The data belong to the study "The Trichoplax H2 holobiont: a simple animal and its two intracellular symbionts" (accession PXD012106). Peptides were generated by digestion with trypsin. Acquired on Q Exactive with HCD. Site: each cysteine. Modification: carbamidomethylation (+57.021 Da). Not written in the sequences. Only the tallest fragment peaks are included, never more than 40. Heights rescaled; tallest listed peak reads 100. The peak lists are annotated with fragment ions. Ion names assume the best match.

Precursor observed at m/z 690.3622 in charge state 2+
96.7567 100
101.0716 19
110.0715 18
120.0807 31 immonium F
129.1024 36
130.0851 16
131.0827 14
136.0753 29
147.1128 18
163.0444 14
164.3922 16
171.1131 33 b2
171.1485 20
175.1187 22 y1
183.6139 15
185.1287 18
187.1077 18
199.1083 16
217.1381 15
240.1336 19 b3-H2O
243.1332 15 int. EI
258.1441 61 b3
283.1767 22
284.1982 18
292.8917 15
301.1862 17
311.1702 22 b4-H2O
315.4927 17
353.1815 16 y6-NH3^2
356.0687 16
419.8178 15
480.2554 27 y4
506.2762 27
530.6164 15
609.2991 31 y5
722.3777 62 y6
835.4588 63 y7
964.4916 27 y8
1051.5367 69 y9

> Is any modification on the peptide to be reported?
Modifications to report: none.

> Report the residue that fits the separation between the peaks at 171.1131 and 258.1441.
They sit 87.0310 apart, and that matches serine (S) (residue mass 87.0320).

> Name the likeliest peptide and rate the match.
LGSASEIIEAFSR (0.99)

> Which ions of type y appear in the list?
y1, y4, y5, y6, y7, y8 and y9.

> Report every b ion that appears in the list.
b2 and b3.

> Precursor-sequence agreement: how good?
The computed m/z is 690.3619; the error is therefore +0.4 ppm.

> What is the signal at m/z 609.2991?
m/z 609.2991 represents y5, namely the last 5 residues (EAFSR), charge 1+.